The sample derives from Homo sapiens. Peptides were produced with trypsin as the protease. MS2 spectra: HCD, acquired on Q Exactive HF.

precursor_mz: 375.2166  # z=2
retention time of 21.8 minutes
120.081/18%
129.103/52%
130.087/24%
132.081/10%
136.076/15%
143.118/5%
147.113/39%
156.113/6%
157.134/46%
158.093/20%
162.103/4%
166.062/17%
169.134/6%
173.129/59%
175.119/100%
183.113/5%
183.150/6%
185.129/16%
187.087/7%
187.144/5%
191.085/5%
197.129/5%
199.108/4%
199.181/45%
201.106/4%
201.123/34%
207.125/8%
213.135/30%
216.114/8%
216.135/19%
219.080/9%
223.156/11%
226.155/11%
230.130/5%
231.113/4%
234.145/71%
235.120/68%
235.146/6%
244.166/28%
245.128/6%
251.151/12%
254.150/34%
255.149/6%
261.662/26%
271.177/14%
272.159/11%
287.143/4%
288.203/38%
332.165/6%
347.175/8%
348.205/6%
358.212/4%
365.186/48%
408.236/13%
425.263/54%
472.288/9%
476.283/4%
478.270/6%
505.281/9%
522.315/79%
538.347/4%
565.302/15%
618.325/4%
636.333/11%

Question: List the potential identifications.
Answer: LASIMSK
How sure: 99%

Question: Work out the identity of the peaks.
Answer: {"y1-H2O": 129.103, "y1-NH3": 130.087, "y1": 147.113, "a2": 157.134, "b2": 185.129, "y2-H2O": 216.135, "y2": 234.145, "a3": 244.166, "b3-H2O": 254.150, "b3": 272.159, "int SIM": 332.165, "y3-H2O": 347.175, "y3": 365.186, "y4": 478.270, "y5": 565.302, "y6-H2O": 618.325, "y6": 636.333}

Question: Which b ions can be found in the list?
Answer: b2 and b3.

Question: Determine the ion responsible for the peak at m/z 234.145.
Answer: The signal at m/z 234.145 corresponds to y2, namely the last 2 residues (SK), charge 1+.

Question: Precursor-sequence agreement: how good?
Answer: That is an error of +4.4 ppm, since the calculated m/z is 375.2149.

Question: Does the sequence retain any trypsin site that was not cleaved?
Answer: Count: 0.